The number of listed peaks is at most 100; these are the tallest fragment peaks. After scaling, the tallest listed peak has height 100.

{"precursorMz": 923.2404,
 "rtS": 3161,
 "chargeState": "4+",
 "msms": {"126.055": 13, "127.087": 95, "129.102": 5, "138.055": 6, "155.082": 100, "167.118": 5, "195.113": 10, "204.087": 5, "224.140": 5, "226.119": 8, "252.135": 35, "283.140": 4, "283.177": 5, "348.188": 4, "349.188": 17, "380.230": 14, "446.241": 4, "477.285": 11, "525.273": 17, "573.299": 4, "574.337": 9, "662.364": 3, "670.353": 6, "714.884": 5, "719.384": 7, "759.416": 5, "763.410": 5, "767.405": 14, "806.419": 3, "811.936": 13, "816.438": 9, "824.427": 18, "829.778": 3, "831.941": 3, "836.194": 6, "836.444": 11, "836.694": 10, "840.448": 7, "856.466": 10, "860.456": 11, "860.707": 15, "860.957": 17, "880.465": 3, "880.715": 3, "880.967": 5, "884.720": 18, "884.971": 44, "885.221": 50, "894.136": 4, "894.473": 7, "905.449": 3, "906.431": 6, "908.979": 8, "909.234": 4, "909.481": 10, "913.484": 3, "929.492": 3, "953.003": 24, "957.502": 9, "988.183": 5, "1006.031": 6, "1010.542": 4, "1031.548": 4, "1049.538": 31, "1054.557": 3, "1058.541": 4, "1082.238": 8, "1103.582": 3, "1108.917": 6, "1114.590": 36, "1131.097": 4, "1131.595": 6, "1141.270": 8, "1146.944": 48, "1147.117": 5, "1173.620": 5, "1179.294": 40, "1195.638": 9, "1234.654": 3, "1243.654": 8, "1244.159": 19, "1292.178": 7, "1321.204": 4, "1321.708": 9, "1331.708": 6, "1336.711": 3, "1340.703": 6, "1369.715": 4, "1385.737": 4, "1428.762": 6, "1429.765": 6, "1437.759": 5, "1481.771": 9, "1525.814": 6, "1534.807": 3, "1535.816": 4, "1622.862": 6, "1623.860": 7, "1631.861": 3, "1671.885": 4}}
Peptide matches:
* GPPPPPGKPQGPPPQGGNKPQGPPPPGKPQGPPPQGGSK (0.98)
Modifications: none
Theoretical neutral mass: 3688.9226 Da
Precursor error: +2.7 ppm
Measured neutral mass: 3688.932 Da
Residues the ladder does not order: P6-K8, P9-G11, P14-Q15, G16-K19, P20-Q21, G27-K28, P34-Q35, G36-K39
Matched peaks: 348.188 (y4+) | 573.299 (y6+) | 670.353 (y7+) | 767.405 (y8+) | 824.427 (y9+) | 1049.538 (y11+) | 525.273 (y11++) | 1234.654 (y13+) | 1331.708 (y14+) | 1428.762 (y15+) | 714.884 (y15++) | 1525.814 (y16+) | 763.410 (y16++) | 1622.862 (y17+) | 811.936 (y17++) | 840.448 (y18++) | 953.003 (y20++) | 1131.097 (y24++) | 1243.654 (y26++) | 1292.178 (y27++) | 1340.703 (y28++) | 894.136 (y28+++) | 1481.771 (y31++) | 988.183 (y31+++) | 1082.238 (y34+++) | 1114.590 (y35+++) | 1146.944 (y36+++) | 860.456 (y36++++) | 1179.294 (y37+++) | 884.720 (y37++++) | 908.979 (y38++++) | 155.082 (b2+) | 252.135 (b3+) | 349.188 (b4+) | 446.241 (b5+) | 1010.542 (b11+) | 1429.765 (b15+) | 1006.031 (b21++) | 1131.595 (b24++) | 1321.204 (b28++) | 913.484 (b29+++) | 1671.885 (b35++) | 129.102 (y1-H2O+) | 806.419 (y9-H2O+) | 831.941 (y18-NH3++) | 127.087 (a2+) | 224.140 (a3+) | 167.118 (int. PP-CO) | 195.113 (int. PP) | 226.119 (int. PQ) | 283.140 (int. PQG) | 283.177 (int. PGK) | 380.230 (int. PPGK) | 477.285 (int. PPPGK) | 574.337 (int. PPPPGK) | 860.707 (y36++++ iso1) | 860.957 (y36++++ iso2) | 884.971 (y37++++ iso1) | 885.221 (y37++++ iso2) | 894.473 (y28+++ iso1) | 909.234 (y38++++ iso1) | 909.481 (y38++++ iso2) | 1244.159 (y26++ iso1) | 1321.708 (b28++ iso1) | 1623.860 (y17+ iso1)

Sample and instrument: The sample was sourced from Homo sapiens. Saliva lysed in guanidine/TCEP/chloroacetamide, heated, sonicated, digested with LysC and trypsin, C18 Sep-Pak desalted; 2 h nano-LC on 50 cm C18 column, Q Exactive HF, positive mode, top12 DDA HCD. Experimental condition: material: stimulated saliva; extract: LysC and trypsin digest; method: nano-LC C18 reversed phase, Q Exactive HF, top12 DDA HCD. Peptides were fragmented with HCD.